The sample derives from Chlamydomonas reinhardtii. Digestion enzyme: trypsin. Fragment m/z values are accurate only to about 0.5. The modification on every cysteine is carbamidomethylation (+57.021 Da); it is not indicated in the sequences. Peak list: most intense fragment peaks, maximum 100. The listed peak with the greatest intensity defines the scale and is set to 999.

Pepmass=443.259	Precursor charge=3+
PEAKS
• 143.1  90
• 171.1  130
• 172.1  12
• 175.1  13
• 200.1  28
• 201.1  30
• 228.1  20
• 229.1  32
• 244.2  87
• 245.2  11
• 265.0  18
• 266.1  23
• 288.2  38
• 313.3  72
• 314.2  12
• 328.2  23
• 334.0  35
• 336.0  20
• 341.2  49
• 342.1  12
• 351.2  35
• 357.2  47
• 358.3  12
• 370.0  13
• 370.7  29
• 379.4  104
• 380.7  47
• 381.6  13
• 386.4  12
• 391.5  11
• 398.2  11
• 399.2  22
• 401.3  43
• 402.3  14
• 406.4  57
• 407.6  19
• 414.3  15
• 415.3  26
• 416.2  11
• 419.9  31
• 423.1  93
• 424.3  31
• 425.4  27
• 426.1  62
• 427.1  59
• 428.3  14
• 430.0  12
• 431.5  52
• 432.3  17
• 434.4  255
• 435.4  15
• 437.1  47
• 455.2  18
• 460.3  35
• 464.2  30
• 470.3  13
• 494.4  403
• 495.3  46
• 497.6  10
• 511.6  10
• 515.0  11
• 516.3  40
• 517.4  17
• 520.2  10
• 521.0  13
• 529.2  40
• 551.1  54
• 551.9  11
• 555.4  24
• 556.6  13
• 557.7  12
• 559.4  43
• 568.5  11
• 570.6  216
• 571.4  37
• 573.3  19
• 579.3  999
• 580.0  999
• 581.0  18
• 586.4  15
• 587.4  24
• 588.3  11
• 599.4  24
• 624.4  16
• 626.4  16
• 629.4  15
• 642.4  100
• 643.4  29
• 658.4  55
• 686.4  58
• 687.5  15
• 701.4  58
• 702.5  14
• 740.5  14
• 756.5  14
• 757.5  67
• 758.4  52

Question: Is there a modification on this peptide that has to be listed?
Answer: None to report.

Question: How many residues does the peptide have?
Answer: The peptide is 13 residues long.

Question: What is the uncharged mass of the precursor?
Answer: 1326.755 Da, where the mass equals 3 times (m/z − 1.00728).

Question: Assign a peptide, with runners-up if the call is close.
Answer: AVGLTGKDGQLLR - 99%

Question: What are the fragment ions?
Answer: 288.2 is y2, 401.3 is y3, 529.2 is y4, 701.4 is y6, 351.2 is y6^2, 415.3 is y7^2, 494.4 is y9^2, 579.3 is y11^2, 171.1 is b2, 228.1 is b3, 341.2 is b4, 570.6 is y11-H2O^2, 143.1 is a2, 200.1 is a3, 402.3 is y3 isotope, 702.5 is y6 isotope

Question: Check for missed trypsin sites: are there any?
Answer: The peptide has 1, after K7.